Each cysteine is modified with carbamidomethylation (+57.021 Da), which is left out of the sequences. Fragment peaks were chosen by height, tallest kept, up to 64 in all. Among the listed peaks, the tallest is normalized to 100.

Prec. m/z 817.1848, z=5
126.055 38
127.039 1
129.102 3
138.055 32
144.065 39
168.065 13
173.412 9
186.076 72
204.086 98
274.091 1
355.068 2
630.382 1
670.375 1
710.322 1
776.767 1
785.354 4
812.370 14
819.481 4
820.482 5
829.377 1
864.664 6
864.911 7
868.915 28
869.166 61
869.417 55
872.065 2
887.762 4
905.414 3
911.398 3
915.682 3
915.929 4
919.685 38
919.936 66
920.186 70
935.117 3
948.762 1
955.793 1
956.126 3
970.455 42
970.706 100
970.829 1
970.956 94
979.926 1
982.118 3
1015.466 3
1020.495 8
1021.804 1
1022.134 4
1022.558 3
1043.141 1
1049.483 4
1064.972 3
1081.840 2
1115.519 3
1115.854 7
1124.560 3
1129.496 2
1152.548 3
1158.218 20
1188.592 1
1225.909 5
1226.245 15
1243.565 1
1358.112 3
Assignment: unassigned
Measured neutral mass: 4080.888 Da

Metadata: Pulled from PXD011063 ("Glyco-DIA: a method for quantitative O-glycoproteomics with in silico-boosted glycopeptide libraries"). The sample was sourced from Homo sapiens. Recorded for this sample: material: cells; extract: tryptic digest, VVA lectin enrichment (Tn glycopeptides). Digestion protease: trypsin. Instrument used: Orbitrap Fusion. Fragmentation used: HCD.